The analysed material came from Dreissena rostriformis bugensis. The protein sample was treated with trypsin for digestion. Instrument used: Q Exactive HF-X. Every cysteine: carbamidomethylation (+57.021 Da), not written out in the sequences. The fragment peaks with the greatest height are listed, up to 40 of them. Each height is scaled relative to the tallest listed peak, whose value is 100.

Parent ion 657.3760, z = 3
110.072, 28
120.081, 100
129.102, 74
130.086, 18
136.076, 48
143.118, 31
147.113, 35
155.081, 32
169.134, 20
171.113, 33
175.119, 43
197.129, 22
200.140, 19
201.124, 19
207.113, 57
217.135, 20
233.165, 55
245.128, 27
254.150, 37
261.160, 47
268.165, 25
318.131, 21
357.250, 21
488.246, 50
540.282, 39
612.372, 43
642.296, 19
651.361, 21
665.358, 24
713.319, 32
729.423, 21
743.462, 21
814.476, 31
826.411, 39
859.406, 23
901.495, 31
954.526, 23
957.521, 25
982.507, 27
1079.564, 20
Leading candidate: FPVALITGNTQVLKPSER (confidence 0.80)
Observed mass: 1969.106 Da
Identified fragments:
mz,ion
175.119,y1
488.246,y4
729.423,y6
665.358,y12^2+
245.128,b2
217.135,a2
268.165,PVA internal
120.081,imm(F)